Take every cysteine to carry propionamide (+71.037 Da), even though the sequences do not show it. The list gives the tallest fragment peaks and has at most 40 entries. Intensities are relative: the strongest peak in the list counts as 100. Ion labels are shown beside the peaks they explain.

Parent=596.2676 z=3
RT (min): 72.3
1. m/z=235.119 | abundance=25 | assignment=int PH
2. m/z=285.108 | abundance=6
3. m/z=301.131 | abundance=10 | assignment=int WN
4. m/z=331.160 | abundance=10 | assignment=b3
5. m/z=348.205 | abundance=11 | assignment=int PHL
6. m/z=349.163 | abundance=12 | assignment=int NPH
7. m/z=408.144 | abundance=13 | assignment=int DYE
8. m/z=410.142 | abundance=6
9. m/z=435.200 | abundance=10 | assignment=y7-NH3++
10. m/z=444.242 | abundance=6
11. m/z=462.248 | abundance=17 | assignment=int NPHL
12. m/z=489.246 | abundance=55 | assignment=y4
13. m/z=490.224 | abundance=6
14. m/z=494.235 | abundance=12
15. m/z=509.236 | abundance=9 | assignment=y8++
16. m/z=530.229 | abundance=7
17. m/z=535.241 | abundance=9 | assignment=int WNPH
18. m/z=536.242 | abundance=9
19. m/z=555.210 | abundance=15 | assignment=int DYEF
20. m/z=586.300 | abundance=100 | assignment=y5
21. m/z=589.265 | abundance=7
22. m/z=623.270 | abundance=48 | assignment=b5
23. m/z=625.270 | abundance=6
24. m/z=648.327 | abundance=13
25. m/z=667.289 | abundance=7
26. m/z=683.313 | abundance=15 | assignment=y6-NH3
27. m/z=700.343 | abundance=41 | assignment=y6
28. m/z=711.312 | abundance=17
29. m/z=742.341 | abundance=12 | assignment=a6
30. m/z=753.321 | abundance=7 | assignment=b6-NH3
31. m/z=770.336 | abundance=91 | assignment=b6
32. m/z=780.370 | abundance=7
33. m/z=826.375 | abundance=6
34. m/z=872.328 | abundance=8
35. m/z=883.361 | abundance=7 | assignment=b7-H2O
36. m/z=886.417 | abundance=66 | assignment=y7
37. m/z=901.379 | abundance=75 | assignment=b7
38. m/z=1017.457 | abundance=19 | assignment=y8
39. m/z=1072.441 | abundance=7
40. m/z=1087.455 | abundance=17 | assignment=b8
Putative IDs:
1. SKDYEFMWNPHLGY	99%
Modifications: none
Calculated mass: 1785.7821 Da
Precursor error: -0.6 ppm
Matched intensity: 84%
Cleavages seen: 7 of 13
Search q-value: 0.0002
Source protein: Creatine kinase B-type (CKB, P12277)
Protein positions: 266-279
Specificity: one end was not made by the enzyme

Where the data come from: Sample origin: Homo sapiens. Pathological Tau was isolated from post-mortem brains of people with different tauopathies (Alzheimer disease, familial AD, chronic traumatic encephalopathy, corticobasal degeneration, Pick's disease, progressive supranuclear palsy, dementia with Lewy bodies) and healthy controls to map disease-specific post-translational modifications. This subset holds data-dependent acquisition runs of sarkosyl-insoluble Tau fractions from Alzheimer disease and chronic traumatic encephalopathy cases. Protein digestion was performed with trypsin. The experiment used timsTOF Pro as its mass spectrometer.